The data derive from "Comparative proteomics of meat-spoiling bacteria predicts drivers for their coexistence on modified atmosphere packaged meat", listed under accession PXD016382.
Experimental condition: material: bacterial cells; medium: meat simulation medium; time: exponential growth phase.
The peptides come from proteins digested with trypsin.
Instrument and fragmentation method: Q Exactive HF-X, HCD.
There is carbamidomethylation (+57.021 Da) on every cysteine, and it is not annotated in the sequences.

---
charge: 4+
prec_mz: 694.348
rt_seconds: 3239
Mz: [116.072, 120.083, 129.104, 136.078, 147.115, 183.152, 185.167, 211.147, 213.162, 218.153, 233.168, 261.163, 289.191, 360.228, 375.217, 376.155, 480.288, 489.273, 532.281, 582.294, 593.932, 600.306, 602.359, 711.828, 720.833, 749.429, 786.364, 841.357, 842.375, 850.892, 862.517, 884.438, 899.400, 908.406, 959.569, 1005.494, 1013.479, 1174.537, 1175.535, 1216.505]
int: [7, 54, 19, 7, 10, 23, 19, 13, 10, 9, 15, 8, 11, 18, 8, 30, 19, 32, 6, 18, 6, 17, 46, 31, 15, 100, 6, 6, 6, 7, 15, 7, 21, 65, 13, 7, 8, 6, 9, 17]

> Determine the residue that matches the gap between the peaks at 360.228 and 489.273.
Measured gap 129.045 versus residue mass 129.043: a match to glutamate (E).

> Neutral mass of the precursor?
Applying (m/z − 1.00728) × 4 yields 2773.363 Da.

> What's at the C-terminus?
That is lysine (K).

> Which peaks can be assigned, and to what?
147.12	y1
218.15	y2
289.19	y3
360.23	y4
489.27	y5
602.36	y6
749.43	y7
375.22	y7 2+
862.52	y8
959.57	y9
480.29	y9 2+
600.31	b6
720.83	b13 2+
850.89	b15 2+
908.41	b16 2+
1013.48	b18 2+
129.10	y1-H2O
582.29	b6-H2O
711.83	b13-H2O 2+
842.38	b15-NH3 2+
899.40	b16-H2O 2+
183.15	LP-CO internal
211.15	LP internal
233.17	LF-CO internal
261.16	LF internal
376.16	PYD internal
120.08	immonium F
136.08	immonium Y

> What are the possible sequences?
EDGGKLPEFDHNTPYDPLFIEAAAK (confidence 0.99)

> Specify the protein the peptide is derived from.
Foldase protein PrsA (prsA, A0AAW9K647, Carnobacterium maltaromaticum), residues 180 to 204.

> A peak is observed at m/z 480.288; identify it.
m/z 480.288: y9 2+, the last 9 residues (PLFIEAAAK), charge 2+.

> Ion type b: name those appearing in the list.
b6, b13, b15, b16 and b18.

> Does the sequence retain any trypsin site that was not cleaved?
1; cleavage was missed after K5.